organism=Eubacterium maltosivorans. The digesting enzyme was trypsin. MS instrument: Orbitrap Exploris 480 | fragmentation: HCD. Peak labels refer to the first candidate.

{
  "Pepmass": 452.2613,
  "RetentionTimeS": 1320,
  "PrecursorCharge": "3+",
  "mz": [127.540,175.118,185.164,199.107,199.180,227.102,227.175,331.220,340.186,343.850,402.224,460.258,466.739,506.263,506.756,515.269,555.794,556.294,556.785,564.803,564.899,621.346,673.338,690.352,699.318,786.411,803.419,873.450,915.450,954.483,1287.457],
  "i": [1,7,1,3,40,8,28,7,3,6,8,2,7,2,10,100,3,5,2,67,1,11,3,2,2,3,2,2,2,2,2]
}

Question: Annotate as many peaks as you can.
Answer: 175.118 (y1), 199.107 (internal PE-CO), 199.180 (a2), 227.102 (internal PE), 227.175 (b2), 331.220 (y2), 340.186 (internal PEL), 343.850 (y8^3), 402.224 (y6^2), 460.258 (y3), 466.739 (y7^2), 506.263 (y8-H2O^2), 506.756 (y8-NH3^2), 515.269 (y8^2), 555.794 (y9-H2O^2), 556.294 (y9-NH3^2), 564.803 (y9^2), 621.346 (y10^2), 690.352 (y5), 699.318 (internal PELTEE), 786.411 (y6-NH3), 915.450 (y7-NH3)

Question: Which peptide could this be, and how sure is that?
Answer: LIVPELTEERR - 99%